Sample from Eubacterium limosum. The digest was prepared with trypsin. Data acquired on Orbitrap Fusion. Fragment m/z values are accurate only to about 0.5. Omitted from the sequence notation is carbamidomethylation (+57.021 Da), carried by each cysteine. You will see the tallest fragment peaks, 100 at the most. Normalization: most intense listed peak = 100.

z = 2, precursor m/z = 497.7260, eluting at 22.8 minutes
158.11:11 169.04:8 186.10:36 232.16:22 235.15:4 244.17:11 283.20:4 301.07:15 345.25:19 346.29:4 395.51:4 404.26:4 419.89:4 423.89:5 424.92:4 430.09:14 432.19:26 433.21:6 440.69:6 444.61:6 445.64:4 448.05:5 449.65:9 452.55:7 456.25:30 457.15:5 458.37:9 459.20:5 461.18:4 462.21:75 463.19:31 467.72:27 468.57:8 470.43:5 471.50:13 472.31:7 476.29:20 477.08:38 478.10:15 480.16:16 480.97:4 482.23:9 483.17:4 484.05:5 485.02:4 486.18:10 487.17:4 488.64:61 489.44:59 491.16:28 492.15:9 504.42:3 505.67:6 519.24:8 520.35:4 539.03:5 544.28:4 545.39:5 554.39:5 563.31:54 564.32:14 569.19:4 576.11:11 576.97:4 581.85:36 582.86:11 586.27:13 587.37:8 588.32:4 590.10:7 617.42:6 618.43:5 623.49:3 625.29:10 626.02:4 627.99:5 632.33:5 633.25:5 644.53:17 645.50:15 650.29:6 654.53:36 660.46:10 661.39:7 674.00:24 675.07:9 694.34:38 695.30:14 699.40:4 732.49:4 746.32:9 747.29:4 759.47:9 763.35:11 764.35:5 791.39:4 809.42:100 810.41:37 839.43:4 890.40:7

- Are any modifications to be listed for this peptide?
  None.

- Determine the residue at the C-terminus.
  R = arginine.

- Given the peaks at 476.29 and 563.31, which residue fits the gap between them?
  The spacing of 87.02 matches serine (S), whose residue mass is 87.03.

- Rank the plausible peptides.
  NADMSMLGR (almost certain, 99%)

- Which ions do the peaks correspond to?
  y2	232.16
y3	345.25
y4	476.29
y5	563.31
y6	694.34
y7	809.42
b2	186.10
b3	301.07
b4	432.19
b5	519.24
b6	650.29
b7	763.35
y5-H2O	545.39
y7-H2O	791.39
b2-NH3	169.04
b3-H2O	283.20
b6-H2O	632.33
b6-NH3	633.25
b7-NH3	746.32
a2 or y1-NH3	158.11
parent-H2O^2	488.64
b4+i	433.21
y5+i	564.32
y6+i	695.30
b7-NH3+i	747.29
b7+i	764.35
y7+i	810.41

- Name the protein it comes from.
  Chaperonin GroEL (groEL, A0AAC9W3R0), residues 309 to 317 (shared; other genes: 2).

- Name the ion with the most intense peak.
  The identity of the m/z 809.42 peak is y7: the last 7 residues (DMSMLGR), charge 1+.

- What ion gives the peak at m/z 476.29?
  The identity of the m/z 476.29 peak is y4: the last 4 residues (MLGR), charge 1+.